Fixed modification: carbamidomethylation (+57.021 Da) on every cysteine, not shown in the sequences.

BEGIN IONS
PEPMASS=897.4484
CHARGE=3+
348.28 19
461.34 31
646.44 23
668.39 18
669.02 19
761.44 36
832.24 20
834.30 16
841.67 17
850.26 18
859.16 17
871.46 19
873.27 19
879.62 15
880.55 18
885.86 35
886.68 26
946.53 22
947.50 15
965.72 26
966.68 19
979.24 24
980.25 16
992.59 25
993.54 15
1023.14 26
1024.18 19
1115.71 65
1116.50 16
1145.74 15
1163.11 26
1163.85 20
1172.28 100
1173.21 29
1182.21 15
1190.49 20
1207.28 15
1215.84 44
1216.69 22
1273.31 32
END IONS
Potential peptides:
1) LSDHVVELVFTLFDENADGQLSNK 90%
Modified residues: none | Theoretical neutral mass: 2689.3235 Da | Precursor error: -0.1 ppm | Share of listed intensity explained: 55% | Cleavages seen: 8 of 23 | Neutral mass: 2689.323 Da | Order taken from the database: L1-V9, F10-F13, D14-E15, N16-A17, G19-Q20, N23-K24
Ions assigned: 348.28 [y3] | 461.34 [y4] | 646.44 [y6] | 668.39 [b12-H2O++] | 761.44 [y7] | 850.26 [y15++] | 873.27 [b15++] | 946.53 [y9] | 947.50 [y9 M+1] | 965.72 [b17++] | 992.59 [b9] | 993.54 [b9 M+1] | 1023.14 [b18++] | 1115.71 [b20++] | 1163.11 [b21-H2O++] | 1172.28 [b21++] | 1190.49 [y11] | 1215.84 [b22++]

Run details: This one is from Magallana gigas. Sample details: material: gill mitochondria; extract: phosphoprotein-enriched mitochondrial proteins. Peptides were produced with trypsin as the protease. Fragment m/z values are accurate only to about 0.5.